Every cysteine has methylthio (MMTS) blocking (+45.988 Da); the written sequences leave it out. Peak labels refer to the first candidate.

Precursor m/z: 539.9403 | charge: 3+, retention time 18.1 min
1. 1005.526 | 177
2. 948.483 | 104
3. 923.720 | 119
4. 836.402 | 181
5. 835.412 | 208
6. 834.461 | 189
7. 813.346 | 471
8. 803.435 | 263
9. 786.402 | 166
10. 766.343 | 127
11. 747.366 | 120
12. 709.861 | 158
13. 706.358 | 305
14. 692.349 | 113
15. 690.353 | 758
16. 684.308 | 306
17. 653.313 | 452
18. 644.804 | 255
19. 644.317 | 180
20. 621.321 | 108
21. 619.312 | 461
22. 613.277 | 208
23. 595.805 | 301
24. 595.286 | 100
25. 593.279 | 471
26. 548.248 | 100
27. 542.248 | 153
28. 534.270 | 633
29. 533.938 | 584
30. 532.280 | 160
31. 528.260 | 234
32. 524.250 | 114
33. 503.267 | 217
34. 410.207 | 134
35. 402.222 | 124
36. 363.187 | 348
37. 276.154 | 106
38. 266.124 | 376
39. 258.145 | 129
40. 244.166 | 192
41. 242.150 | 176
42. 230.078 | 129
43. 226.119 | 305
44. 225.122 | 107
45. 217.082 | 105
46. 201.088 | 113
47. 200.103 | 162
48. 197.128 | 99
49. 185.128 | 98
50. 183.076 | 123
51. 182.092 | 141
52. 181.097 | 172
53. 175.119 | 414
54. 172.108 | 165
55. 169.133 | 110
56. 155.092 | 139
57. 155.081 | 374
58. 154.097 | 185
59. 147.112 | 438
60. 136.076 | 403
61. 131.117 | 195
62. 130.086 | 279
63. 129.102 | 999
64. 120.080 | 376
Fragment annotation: y1-H2O = 129.10, p-NH3³⁺ = 534.27, p-H2O³⁺ = 533.94, y5 = 593.28, b12-H2O²⁺ = 619.31, y12²⁺ = 653.31, y1 = 147.11, y3 = 363.19, y6 = 706.36, y11²⁺ = 595.81, y1-NH3 = 130.09, y12-NH3²⁺ = 644.80, y9²⁺ = 503.27, y7 = 834.46, y12-H2O²⁺ = 644.32, y9 = 1005.53, a2 = 172.11, b2 = 200.10, y13²⁺ = 709.86, b5 = 542.25, b2-H2O = 182.09, b4-H2O = 410.21, int DN = 230.08, y2-H2O = 258.15, b8-H2O = 766.34, b2-NH3 = 183.08, b5-H2O = 524.25, y2 = 276.15, int ES = 217.08, y8 = 948.48, b6-H2O = 595.29, int AL = 185.13
Peptide: QALDNAGNKLTESEK (prob. 0.99)
PTMs: none
Elemental formula: C66H112N20O27
Theoretical neutral mass: 1616.8006 Da
Bond coverage: 12 of 14
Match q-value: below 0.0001
Observed mass: 1616.799 Da

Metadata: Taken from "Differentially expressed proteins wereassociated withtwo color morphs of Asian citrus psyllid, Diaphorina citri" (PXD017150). The biological material was derived from Diaphorina citri. Digestion: trypsin. Measured on Q Exactive.